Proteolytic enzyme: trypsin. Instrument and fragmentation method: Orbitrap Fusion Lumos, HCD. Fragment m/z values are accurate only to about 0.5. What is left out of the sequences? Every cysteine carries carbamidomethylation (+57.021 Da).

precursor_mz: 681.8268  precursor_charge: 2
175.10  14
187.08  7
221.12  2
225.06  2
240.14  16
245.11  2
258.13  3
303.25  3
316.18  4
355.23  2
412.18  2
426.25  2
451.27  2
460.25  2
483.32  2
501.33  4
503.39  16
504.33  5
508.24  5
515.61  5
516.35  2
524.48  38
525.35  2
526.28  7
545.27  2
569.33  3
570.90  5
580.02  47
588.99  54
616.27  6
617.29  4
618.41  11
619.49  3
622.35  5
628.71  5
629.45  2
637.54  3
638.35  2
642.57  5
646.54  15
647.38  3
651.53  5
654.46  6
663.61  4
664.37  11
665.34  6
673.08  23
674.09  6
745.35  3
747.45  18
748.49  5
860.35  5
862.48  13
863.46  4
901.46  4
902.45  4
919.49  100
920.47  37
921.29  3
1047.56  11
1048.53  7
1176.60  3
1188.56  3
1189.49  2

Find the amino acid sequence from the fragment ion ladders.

The precursor sits at m/z 681.8268 with charge 2+, so the neutral mass is 1361.639 Da.

y ladder, read from the C-terminal end, beginning with water plus a proton (19.018):
y1 175.10: +156.08 = R
y2 303.25: +128.15 = K/Q
y4 503.39: +200.14 = a gap that fits A + E, or L/I + S, or T + V (order open)
y5 618.41: +115.02 = D
y6 747.45: +129.04 = E
y7 862.48: +115.03 = D
y8 919.49: +57.01 = G
y9 1047.56: +128.07 = K/Q
y10 1176.60: +129.04 = E
Between the last y ion and the whole peptide (MH+): 186.05 = a gap that fits W, or A + D, or E + G, or S + V (order open)

b fragments, read from the N-terminus, starting with one proton (1.007):
b 187.08: +186.07 = a gap that fits W, or A + D, or E + G, or S + V (order open)
b 316.18: +129.10 = E
b 501.33: +185.15 = a gap that fits A + N, or G + K/Q (order open)
b 616.27: +114.94 = D
b 745.35: +129.08 = E
b 860.35: +115.00 = D
b 1188.56: +328.21 = a gap that this step does not resolve
The whole peptide (MH+ - H2O) lies 156.08 above the last b ion, matching R

Putting the steps together: {186.07}E(K/Q)GDED{200.14}(K/Q)R. This is not a full sequence.

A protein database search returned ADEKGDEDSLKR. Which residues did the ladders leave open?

- AD: calculated 186.064, observed 186.07
- SL: calculated 200.116, observed 200.14
The peptide's calculated mass is 1361.642 Da.

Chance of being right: 99%
Annotated peaks: 175.10 [y1], 187.08 [b2], 303.25 [y2], 316.18 [b3], 426.25 [b4-18], 460.25 [y8^2+], 483.32 [b5-18], 501.33 [b5], 503.39 [y4], 504.33 [y4 M+1], 524.48 [y9^2+], 580.02 [y10-18^2+], 588.99 [y10^2+], 616.27 [b6], 618.41 [y5], 619.49 [y5 M+1], 646.54 [y11^2+], 673.08 [precursor-18^2+], 745.35 [b7], 747.45 [y6], 748.49 [y6 M+1], 860.35 [b8], 862.48 [y7], 863.46 [y7 M+1], 901.46 [y8-18], 919.49 [y8], 920.47 [y8 M+1], 1047.56 [y9], 1048.53 [y9 M+1], 1176.60 [y10], 1188.56 [b11], 1189.49 [b11 M+1]